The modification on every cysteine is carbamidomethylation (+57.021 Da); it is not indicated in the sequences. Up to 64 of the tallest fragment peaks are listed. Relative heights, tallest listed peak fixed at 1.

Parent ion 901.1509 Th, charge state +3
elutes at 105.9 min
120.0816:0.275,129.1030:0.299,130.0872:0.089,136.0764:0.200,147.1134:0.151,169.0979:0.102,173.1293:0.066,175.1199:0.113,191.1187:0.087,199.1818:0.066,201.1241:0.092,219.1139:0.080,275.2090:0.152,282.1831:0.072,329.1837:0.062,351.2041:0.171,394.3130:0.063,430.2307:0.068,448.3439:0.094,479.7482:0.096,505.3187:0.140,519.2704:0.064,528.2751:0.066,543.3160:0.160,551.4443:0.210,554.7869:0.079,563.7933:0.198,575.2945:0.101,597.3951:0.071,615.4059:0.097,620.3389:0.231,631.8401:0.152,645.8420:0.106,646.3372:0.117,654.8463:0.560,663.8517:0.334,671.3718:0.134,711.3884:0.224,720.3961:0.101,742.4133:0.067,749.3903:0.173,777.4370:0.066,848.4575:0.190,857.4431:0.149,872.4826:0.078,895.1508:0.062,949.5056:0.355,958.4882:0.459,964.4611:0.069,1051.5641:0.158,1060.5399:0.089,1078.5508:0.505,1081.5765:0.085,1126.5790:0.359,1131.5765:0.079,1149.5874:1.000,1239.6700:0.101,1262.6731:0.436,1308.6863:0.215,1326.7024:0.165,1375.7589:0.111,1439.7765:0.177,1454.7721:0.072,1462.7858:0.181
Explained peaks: 129.1030 is y1-H2O; 130.0872 is y1-NH3; 147.1134 is y1; 169.0979 is internal PA; 173.1293 is internal LS-CO; 201.1241 is internal LS; 275.2090 is y2; 282.1831 is internal PAL; 329.1837 is b3; 430.2307 is b4; 479.7482 is b9++; 505.3187 is y4; 519.2704 is b10-H2O++; 528.2751 is b10++; 543.3160 is b5; 554.7869 is b11-H2O++; 563.7933 is b11++; 575.2945 is y10++; 631.8401 is y11++; 654.8463 is b13-H2O++; 663.8517 is b13++; 671.3718 is b6; 711.3884 is b14-H2O++; 720.3961 is b14++; 742.4133 is b7; 749.3903 is y6; 848.4575 is y7; 857.4431 is b8; 872.4826 is y16++; 895.1508 is precursor-H2O+++; 949.5056 is y8; 958.4882 is b9; 1060.5399 is y9-H2O; 1078.5508 is y9; 1126.5790 is b11; 1131.5765 is y10-H2O; 1149.5874 is y10; 1239.6700 is b12; 1262.6731 is y11; 1308.6863 is b13-H2O; 1326.7024 is b13; 1375.7589 is y12; 1439.7765 is b14; 1462.7858 is y13
Ranked matches:
1. KAETIQADTPALSLIAETVEDMVKK, 99%
Mods: none
Monoisotopic mass: 2700.4255 Da
Share of listed intensity explained: 78%
Protein: Mediator of RNA polymerase II transcription subunit 1 (MED1, Q15648)
Species: Homo sapiens
Stretches of unproven order: K1-E3, E20-D21, M22-V23

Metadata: Sampled organism(s): Homo sapiens. The sample: material: bladder tissue; method: LC-MS/MS, Q Exactive HF. The peptides come from proteins digested with trypsin. Fragmentation method: HCD.